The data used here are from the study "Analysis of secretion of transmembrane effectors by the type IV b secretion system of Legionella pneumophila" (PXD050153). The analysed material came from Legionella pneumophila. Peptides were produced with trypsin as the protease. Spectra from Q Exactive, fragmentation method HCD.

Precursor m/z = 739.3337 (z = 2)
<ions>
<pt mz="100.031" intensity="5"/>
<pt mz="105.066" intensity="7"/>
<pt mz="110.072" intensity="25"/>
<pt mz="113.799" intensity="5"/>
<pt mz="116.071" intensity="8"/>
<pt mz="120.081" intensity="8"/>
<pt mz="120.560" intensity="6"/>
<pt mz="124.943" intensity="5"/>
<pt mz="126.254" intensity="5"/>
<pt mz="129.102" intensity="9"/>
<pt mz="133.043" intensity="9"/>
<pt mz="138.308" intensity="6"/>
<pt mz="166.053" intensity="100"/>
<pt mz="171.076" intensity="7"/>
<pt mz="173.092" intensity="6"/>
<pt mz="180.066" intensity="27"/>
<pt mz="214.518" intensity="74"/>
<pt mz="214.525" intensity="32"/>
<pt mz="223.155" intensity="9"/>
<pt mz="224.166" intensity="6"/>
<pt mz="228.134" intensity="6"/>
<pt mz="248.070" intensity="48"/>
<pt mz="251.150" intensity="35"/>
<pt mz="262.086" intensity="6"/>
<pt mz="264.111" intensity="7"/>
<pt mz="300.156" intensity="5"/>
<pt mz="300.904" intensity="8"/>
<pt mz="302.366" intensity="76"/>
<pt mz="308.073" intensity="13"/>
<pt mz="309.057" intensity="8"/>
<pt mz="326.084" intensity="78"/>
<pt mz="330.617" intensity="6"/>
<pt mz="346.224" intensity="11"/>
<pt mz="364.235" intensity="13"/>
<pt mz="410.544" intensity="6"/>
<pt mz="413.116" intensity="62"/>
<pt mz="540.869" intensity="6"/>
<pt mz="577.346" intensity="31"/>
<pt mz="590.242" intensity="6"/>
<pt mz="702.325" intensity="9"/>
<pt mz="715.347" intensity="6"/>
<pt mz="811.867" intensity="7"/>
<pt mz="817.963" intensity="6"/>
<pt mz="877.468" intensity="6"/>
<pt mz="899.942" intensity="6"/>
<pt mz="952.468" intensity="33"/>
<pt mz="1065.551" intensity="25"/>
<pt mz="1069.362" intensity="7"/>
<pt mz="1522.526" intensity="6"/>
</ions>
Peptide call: HLINVC[Carbamidomethyl]TNISC[Carbamidomethyl]M[Oxidation]
Chance of being right: 0.99
Close rivals: n/a
Mods: carbamidomethylation on C6, carbamidomethylation on C11 and oxidation on M12; Elemental formula: C59H100N18O20S3; Calculated mass: 1476.6523 Da; Precursor error: +0.3 ppm; Matched intensity: 56%; Backbone bonds with an ion: 7 of 11; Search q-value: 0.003; Termini: one end was not made by the enzyme; Residues whose order the peaks leave open: H1-L2, N4-V5, C6-N8
Peak labels: 110.072 imm(H), 133.043 imm(C(cam)), 166.053 y1, 223.155 a2, 228.134 internal IN, 248.070 internal SC[Carbamidomethyl], 251.150 b2, 262.086 y2-CH4SO, 308.073 y2-H2O, 326.084 y2, 346.224 b3-H2O, 364.235 b3, 413.116 y3, 577.346 b5, 952.468 b8, 1065.551 b9